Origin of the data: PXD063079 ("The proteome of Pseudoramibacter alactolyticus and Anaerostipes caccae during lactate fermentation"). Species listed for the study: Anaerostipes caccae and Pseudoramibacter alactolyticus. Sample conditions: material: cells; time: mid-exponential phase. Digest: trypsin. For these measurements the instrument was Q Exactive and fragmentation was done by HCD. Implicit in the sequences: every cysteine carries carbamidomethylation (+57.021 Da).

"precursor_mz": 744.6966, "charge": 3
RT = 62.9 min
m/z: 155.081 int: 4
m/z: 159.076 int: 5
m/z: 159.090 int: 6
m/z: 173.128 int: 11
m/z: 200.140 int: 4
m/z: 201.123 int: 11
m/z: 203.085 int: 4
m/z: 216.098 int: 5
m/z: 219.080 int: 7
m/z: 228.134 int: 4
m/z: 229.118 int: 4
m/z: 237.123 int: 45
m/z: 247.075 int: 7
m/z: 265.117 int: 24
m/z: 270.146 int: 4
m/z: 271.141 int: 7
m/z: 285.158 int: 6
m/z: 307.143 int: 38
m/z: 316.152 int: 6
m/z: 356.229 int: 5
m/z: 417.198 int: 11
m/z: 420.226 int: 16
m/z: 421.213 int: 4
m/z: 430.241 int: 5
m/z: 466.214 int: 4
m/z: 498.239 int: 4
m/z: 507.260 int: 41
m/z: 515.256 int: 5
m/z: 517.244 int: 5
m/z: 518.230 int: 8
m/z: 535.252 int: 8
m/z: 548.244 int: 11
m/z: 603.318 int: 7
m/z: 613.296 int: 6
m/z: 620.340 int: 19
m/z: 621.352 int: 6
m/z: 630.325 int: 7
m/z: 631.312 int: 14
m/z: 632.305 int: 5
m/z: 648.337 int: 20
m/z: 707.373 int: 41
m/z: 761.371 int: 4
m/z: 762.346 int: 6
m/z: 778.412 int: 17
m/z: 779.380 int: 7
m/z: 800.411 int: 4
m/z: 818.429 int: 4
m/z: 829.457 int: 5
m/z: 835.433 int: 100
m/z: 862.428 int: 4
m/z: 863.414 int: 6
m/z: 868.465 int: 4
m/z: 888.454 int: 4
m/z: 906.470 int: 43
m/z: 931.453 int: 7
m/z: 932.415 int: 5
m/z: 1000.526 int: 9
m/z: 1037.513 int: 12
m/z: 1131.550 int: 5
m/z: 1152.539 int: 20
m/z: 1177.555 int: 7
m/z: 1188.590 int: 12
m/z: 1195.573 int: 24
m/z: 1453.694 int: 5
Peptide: TYVGNIMTSLDMAGASISLCK (99%)
Intensity explained: 83%
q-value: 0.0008
Protein match: phosphoenolpyruvate--glycerone phosphotransferase (dhaK, E6MJW8)
Fragment annotation:
* 159.076 = int AS
* 173.128 = int SL-CO
* 200.140 = int NI-CO
* 201.123 = int SL
* 203.085 = int MA
* 216.098 = int GAS
* 219.080 = int DM-CO
* 228.134 = int NI
* 229.118 = int LD
* 237.123 = a2
* 247.075 = int DM
* 265.117 = b2
* 271.141 = int VGN
* 285.158 = int GNI
* 307.143 = y2
* 316.152 = int SLD
* 417.198 = int TSLD
* 420.226 = y3
* 421.213 = b4
* 507.260 = y4
* 517.244 = b5-H2O
* 518.230 = b5-NH3
* 535.252 = b5
* 603.318 = y5-NH3
* 620.340 = y5
* 630.325 = b6-H2O
* 631.312 = b6-NH3
* 648.337 = b6
* 707.373 = y6
* 761.371 = b7-H2O
* 762.346 = b7-NH3
* 778.412 = y7
* 779.380 = b7
* 835.433 = y8
* 888.454 = y9-H2O
* 906.470 = y9
* 1037.513 = y10
* 1152.539 = y11
* 1177.555 = b11-H2O
* 1195.573 = b11
* 1453.694 = y14